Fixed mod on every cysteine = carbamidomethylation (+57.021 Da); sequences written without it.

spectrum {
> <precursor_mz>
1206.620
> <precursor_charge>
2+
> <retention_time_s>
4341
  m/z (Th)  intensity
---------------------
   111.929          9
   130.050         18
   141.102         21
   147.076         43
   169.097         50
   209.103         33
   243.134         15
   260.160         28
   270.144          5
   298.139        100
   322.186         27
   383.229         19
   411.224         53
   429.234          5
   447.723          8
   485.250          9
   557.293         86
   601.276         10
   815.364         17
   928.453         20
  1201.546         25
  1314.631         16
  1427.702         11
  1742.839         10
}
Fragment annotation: 147.076 -> y1, 260.160 -> y2, 557.293 -> y5, 209.103 -> b2, 322.186 -> b3, 485.250 -> b4, 815.364 -> b7, 928.453 -> b8, 1201.546 -> b11, 601.276 -> b11^2, 1314.631 -> b12, 1427.702 -> b13, 130.050 -> y1-NH3, 243.134 -> y2-NH3, 141.102 -> int. PA-CO, 169.097 -> int. PA, 298.139 -> int. PAE, 411.224 -> int. IPAE, 429.234 -> int. LVTD
Candidate peptides:
1. AHIYTNDLGTDILVTDIPAELQ - 0.99
Theoretical neutral mass: 2411.2220 Da; Share of listed intensity explained: 92%; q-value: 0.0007; Neutral mass: 2411.225 Da; Termini: one end was not made by the enzyme; Order not fixed by the main ion series: A1-H2, T5-D7, G9-D11, V14-I17, P18-E20

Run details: Sample from Synechococcus elongatus PCC 7942 = FACHB-805. Isolated thylakoid membranes digested in-solution with trypsin (Rapigest, ammonium bicarbonate), C18 StageTip desalting; nanoLC-MS/MS on a Q Exactive in data-dependent top-10 mode; label-free quantification in Progenesis QI. Experimental condition: strain: PCC 7942; material: isolated thylakoid membranes; genotype: wild type; medium: BG11; treatment: growth light (40 µmol photons m-2 s-1); time: 14 days. Cleaved with trypsin. Instrument used: Q Exactive.